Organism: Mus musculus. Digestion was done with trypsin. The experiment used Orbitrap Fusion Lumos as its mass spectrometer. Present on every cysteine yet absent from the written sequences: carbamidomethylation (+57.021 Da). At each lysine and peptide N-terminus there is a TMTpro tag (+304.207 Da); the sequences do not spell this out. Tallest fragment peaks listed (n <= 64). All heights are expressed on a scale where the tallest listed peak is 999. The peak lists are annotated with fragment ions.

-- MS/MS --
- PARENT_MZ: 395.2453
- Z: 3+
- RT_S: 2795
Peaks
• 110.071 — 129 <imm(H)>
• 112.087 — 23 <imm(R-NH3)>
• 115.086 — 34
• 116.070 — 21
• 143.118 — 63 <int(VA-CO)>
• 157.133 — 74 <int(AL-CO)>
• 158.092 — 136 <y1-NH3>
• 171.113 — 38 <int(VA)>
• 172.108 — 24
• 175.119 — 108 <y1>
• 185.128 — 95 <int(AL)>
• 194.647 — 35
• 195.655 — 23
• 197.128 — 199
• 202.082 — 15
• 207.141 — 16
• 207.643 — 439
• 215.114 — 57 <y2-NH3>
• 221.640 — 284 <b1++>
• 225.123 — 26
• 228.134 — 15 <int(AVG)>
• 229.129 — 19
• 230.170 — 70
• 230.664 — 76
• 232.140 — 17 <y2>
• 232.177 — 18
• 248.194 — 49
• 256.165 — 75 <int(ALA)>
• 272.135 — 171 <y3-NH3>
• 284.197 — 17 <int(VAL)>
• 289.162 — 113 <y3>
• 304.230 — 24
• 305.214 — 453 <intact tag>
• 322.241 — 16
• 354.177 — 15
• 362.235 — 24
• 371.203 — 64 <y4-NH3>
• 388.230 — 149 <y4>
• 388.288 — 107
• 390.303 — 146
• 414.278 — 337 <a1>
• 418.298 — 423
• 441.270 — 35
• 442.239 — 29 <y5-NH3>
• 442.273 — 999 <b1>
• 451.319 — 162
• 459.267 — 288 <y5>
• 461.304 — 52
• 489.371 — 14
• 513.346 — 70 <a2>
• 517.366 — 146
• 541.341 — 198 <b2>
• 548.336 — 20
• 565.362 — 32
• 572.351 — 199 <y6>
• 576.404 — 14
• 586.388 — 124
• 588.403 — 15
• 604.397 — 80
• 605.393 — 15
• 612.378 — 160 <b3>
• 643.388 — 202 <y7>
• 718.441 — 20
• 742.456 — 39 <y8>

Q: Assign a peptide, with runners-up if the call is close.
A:
1. HVALAVGGR (0.99)